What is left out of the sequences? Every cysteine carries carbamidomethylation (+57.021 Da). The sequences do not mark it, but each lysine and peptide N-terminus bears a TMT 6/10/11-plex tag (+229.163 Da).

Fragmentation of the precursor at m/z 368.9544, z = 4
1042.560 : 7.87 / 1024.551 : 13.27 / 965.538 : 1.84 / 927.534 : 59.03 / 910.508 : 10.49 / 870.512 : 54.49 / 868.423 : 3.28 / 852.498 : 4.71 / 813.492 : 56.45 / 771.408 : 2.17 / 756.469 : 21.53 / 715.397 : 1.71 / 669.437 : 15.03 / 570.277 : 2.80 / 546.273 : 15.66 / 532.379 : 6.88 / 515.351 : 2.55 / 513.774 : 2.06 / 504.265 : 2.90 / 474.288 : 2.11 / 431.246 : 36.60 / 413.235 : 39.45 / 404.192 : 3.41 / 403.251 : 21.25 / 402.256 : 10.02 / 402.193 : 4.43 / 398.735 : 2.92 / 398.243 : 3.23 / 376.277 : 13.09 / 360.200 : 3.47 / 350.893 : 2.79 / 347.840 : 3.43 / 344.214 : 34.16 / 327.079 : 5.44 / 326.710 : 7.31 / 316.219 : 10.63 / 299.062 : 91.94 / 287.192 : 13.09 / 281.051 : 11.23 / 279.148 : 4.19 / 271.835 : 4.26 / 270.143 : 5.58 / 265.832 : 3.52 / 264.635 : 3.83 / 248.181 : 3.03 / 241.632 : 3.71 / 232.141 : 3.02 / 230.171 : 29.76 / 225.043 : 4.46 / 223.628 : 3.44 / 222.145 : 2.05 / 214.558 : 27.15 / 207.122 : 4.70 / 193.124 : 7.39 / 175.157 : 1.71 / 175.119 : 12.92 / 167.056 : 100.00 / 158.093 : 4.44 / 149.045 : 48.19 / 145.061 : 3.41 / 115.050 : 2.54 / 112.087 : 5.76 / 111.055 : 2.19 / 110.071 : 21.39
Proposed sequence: GGSDGGGSHRK [99%]
Modifications: only the fixed ones; Intensity explained: 56%; Cleavages seen: 10 of 10; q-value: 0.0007; Source protein: CD99 antigen (CD99, P14209); Residues: 106-116
Annotation: imm H 110.071; imm R-NH3 112.087; int. GG 115.050; int. GS 145.061; cleaved tag 230.171; y5³⁺ 271.835; b1 287.192; a2 316.219; y3-NH3²⁺ 326.710; b2 344.214; y1 376.277; y5-H2O²⁺ 398.243; y5-NH3²⁺ 398.735; a3 403.251; b3-H2O 413.235; b3 431.246; y2-NH3 515.351; y2 532.379; b4 546.273; y3 669.437; y4 756.469; y5 813.492; y6-H2O 852.498; y6 870.512; y7-NH3 910.508; y7 927.534; y8-H2O 1024.551; y8 1042.560

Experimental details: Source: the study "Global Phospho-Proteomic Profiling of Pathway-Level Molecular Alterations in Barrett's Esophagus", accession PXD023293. Species of origin: Homo sapiens. Proteins were subjected to digestion with trypsin. Spectrometer: Q Exactive HF-X. Processing: isotope clusters collapsed and converted to charge 1; other peaks left as measured.